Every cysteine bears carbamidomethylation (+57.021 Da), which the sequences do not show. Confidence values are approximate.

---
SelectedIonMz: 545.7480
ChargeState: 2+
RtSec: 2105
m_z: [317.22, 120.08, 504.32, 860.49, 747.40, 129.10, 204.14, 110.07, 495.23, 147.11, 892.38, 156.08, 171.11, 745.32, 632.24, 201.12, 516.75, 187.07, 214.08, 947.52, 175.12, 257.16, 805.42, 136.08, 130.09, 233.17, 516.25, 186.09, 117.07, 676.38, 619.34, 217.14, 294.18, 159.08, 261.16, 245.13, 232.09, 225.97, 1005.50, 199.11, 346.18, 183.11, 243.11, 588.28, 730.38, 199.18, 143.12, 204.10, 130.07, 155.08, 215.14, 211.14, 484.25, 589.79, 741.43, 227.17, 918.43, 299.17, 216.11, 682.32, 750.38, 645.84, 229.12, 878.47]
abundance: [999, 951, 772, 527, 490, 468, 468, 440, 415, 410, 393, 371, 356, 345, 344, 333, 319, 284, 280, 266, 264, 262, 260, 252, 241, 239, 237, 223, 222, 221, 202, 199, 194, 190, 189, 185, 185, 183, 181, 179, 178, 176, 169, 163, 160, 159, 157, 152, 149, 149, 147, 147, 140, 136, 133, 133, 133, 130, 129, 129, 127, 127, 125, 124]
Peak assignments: y1 156.08, y2 243.11, y5 632.24, y6 745.32, y7 892.38, y8^2+ 495.23, b2 199.11, b3 346.18, a2 171.11, imm. H 110.07, imm. F 120.08
Candidate sequences:
#1 TPFLEEMSH (prob. 0.99)
Modifications: none; Monoisotopic mass: 1089.4801 Da; Mass error: +1.2 ppm; Matched intensity: 24%; Bond coverage: 6 of 8; Measured neutral mass: 1089.481 Da; Specificity: one end was not made by the enzyme

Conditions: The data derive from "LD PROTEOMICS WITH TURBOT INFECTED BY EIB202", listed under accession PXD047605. Organism(s): Scophthalmus maximus. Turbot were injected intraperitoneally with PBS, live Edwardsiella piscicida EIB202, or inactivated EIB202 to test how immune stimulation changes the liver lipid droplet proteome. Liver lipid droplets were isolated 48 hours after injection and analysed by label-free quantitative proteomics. Sample details: material: liver lipid droplets; time: 48 hours post-injection; treatment: PBS injection (control). The peptides come from proteins digested with trypsin. Peptides were fragmented with HCD and the spectra were recorded on Q Exactive HF.